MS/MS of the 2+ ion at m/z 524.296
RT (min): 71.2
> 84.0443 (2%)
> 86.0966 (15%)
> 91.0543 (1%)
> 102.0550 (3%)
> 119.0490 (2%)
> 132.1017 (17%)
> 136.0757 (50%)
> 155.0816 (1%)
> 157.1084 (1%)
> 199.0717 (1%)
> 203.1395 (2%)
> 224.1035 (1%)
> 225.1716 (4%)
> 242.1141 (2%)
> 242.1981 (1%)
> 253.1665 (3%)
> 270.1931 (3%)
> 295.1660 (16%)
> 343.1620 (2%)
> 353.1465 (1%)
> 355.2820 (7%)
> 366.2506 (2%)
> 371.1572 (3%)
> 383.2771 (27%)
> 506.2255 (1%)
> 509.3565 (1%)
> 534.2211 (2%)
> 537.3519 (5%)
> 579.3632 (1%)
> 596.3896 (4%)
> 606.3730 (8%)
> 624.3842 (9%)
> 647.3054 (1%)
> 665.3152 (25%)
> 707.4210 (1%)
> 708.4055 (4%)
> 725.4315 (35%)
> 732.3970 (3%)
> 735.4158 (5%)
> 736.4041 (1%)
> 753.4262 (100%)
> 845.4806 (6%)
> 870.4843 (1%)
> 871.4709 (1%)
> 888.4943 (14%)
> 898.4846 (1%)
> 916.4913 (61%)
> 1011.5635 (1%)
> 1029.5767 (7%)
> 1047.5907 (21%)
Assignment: RLLPGSEYL (99%)
Formula: C48H78N12O14 | Intensity explained: 91% | Cleavages seen: 6 of 8 | Protein: RNA polymerase II-associated protein 1 (RPAP1, Q9BWH6) | Position in protein: 989-997 | Protein's organism: Homo sapiens | Measured neutral mass: 1046.577 Da
Peak labels:
84.0443: imm(E-H2O)
86.0966: imm(L/I)
102.0550: imm(E)
132.1017: y_1
136.0757: imm(Y)
155.0816: internal-PG
224.1035: internal-PGS-H2O
242.1141: internal-PGS
242.1981: a_2
253.1665: b_2-NH3
270.1931: b_2
295.1660: y_2
355.2820: a_3
366.2506: b_3-NH3
371.1572: internal-PGSE
383.2771: b_3
509.3565: a_5
534.2211: internal-PGSEY
537.3519: b_5
596.3896: a_6
606.3730: b_6-H2O
624.3842: b_6
647.3054: y_6-H2O
665.3152: y_6
725.4315: a_7
735.4158: b_7-H2O
736.4041: b_7-NH3
753.4262: b_7
888.4943: a_8
898.4846: b_8-H2O
916.4913: b_8
1047.5907: precursor

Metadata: Origin (species): Homo sapiens. Recorded for this sample: run type: fraction series; strain: SK-N-MC expressing HLA-A*02:01; material: cells; health: Ewing sarcoma; treatment: untreated; extract: HLA class I peptides (bb7.2 immunoprecipitation); fraction: 4. The peptides were analyzed without enzymatic digestion. Recorded on Orbitrap Fusion.